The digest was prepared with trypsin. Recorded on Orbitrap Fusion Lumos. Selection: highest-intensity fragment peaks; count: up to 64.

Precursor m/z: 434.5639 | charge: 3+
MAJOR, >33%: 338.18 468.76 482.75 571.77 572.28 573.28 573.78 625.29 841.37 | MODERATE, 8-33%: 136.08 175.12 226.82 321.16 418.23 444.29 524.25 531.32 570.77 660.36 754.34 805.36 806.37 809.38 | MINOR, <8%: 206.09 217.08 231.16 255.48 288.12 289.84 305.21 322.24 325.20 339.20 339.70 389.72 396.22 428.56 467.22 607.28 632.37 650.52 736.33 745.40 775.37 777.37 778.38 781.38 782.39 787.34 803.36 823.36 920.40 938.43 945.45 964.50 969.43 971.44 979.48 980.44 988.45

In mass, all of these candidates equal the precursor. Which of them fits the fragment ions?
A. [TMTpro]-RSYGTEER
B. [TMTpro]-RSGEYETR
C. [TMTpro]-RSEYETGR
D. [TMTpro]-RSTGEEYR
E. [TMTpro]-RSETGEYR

Candidate E: [TMTpro]-RSETGEYR. Number of matched b and y ions: 4 for A, 4 for B, 6 for C, 10 for D and 13 for E.

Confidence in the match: high
Peak annotations: 136.08 is imm(Y); 175.12 is y1+; 217.08 is SE internal; 231.16 is b1++; 288.12 is ETG internal; 305.21 is intact tag; 321.16 is y2-NH3+; 338.18 is y2+; 339.20 is b3++; 389.72 is b4++; 418.23 is b5++; 428.56 is precursor-H2O+++; 467.22 is y3+; 482.75 is b6++; 524.25 is y4+; 531.32 is b2-NH3+; 607.28 is y5-H2O+; 625.29 is y5+; 660.36 is b3-NH3+; 736.33 is y6-H2O+; 754.34 is y6+; 823.36 is y7-H2O+; 841.37 is y7+; 964.50 is b6+